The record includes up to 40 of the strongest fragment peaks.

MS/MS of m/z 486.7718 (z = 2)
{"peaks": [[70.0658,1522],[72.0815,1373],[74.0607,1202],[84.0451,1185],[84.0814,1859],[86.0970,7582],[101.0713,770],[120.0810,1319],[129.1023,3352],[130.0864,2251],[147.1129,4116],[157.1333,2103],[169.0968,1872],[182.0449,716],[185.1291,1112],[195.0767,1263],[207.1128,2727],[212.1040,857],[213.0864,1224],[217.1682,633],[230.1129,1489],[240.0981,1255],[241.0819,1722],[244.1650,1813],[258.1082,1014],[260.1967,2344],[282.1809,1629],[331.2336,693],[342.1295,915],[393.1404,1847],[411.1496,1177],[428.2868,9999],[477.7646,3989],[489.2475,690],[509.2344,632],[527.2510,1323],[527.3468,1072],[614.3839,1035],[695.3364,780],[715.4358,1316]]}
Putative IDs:
* QETSVPALK [very strong]
PTMs: none; Molecular formula: C42H73N11O15; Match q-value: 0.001; Protein match: FMR1-interacting protein NUFIP2 (Nufip2, Q5F2E7); Location: 247-255; Observed mass: 971.529 Da; Specificity: one end was not made by the enzyme
Matched peaks: 70.0658 is imm P, 72.0815 is imm V, 74.0607 is imm T, 84.0451 is imm E-H2O, 84.0814 is imm K-NH3, 86.0970 is imm L/I, 101.0713 is a1+, 129.1023 is y1-H2O+, 130.0864 is y1-NH3+, 147.1129 is y1+, 157.1333 is internal-AL-CO, 169.0968 is internal-PA, 185.1291 is internal-AL, 230.1129 is a2+, 240.0981 is b2-H2O+, 241.0819 is b2-NH3+, 258.1082 is b2+, 260.1967 is y2+, 282.1809 is internal-PAL, 331.2336 is y3+, 342.1295 is b3-NH3+, 428.2868 is y4+, 477.7646 is prec-H2O++, 527.2510 is b5-H2O+, 614.3839 is y6+, 695.3364 is b7-H2O+, 715.4358 is y7+

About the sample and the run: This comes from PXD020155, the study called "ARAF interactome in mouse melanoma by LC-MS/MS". In terms of species, the sample is from Mus musculus. The sample: strain: NRAS-mutated mouse melanoma cells; material: cultured melanoma cells; medium: HAM F-12 with 10% fetal bovine serum; extract: anti-ARAF immunoprecipitation, on-bead tryptic digest. The proteins underwent trypsin digestion. The instrument was Q Exactive HF-X, and the fragmentation method was HCD.